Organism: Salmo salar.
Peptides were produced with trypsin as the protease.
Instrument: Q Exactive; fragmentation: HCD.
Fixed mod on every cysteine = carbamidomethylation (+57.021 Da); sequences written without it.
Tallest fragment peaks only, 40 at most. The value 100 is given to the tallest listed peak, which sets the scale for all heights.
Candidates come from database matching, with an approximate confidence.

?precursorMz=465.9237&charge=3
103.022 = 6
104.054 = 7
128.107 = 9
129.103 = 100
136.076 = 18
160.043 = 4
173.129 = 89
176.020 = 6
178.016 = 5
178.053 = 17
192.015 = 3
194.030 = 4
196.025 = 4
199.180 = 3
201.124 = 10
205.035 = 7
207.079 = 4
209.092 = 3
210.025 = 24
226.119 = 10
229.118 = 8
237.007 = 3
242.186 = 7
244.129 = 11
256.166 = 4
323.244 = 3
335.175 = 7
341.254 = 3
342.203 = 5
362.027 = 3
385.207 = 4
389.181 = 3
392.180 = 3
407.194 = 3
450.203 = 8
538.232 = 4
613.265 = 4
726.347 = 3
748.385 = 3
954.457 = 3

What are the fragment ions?
207.08: y2+ +MG, 335.18: y3+ +K, 450.20: y4+ +D, 613.27: y5+ +Y, 726.35: y6+ +L, 954.46: y8+ +VE, 201.12: b2+ +SI, 173.13: a2+, 341.25: internal IKV, 342.20: internal VEL, 392.18: internal LYD, 407.19: internal YDK, 538.23: internal YDKM, 104.05: imm(M), 136.08: imm(Y)

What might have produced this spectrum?
#1 SIIKVELYDKMG (prob. 0.99)